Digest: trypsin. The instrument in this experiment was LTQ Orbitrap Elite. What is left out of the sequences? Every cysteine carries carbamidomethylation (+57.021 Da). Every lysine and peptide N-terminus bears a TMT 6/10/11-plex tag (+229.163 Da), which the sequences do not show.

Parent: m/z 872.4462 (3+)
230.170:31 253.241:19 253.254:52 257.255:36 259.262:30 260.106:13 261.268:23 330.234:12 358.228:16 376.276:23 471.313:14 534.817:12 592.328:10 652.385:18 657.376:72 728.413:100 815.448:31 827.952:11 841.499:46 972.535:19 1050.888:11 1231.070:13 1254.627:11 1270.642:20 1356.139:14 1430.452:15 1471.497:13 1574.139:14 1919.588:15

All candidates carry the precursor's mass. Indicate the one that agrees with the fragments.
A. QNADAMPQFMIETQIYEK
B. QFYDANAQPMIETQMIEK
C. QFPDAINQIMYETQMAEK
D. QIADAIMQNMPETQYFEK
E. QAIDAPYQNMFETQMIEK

(D)

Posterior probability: 99%
Assignments:
376.28 → y1
652.39 → y3
815.45 → y4
1270.64 → y8
358.23 → b1
471.31 → b2
657.38 → b4
728.41 → b5
841.50 → b6
972.54 → b7
330.23 → a1
260.11 → internal-MQ
230.17 → tag ion